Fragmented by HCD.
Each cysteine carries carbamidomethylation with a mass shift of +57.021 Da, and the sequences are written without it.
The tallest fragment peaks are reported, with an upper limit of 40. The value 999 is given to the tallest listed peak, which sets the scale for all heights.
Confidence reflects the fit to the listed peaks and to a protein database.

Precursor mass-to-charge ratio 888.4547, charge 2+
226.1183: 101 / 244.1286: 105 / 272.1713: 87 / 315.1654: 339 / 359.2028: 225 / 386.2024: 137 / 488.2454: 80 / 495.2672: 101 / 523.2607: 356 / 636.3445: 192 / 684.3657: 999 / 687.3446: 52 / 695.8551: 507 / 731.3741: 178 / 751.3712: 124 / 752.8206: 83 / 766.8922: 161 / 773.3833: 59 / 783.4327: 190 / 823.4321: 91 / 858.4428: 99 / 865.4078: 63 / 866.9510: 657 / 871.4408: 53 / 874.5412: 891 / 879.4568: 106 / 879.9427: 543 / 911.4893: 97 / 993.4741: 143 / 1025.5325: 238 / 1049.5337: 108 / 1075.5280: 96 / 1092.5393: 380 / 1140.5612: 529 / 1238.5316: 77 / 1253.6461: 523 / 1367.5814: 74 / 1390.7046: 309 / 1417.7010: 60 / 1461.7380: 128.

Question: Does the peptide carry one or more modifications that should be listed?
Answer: Yes, namely carbamylation on the N-terminus.

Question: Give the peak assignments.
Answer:
272.1713  y2+ +PR
359.2028  y3+ +S
488.2454  y4+ +E
684.3657  y6+ +PV
783.4327  y7+ +V
911.4893  y8+ +Q
1025.5325  y9+ +N
1140.5612  y10+ +D
1253.6461  y11+ +L
1390.7046  y12+ +H
695.8551  y12++
1461.7380  y13+ +A
731.3741  y13++
766.8922  y14++ +A
823.4321  y15++ +I
244.1286  b2+ +(+43.01)-SI
315.1654  b3+ +A
386.2024  b4+ +A
523.2607  b5+ +H
636.3445  b6+ +L
751.3712  b7+ +D
865.4078  b8+ +N
993.4741  b9+ +Q
1092.5393  b10+ +V
1417.7010  b13+ +PVE
687.3446  y12-NH3++
226.1183  b2-H2O+
495.2672  a5+
879.9427  prec-NH3++

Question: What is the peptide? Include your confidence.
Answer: {"(+43.01)-SIAAHLDNQVPVESPR": 0.99}

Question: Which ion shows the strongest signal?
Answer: The ion y6+ accounts for m/z 684.3657: the last 6 residues (PVESPR), charge 1+.

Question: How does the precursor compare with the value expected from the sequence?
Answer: Compared with the calculated m/z (888.4554), the error amounts to -0.8 ppm.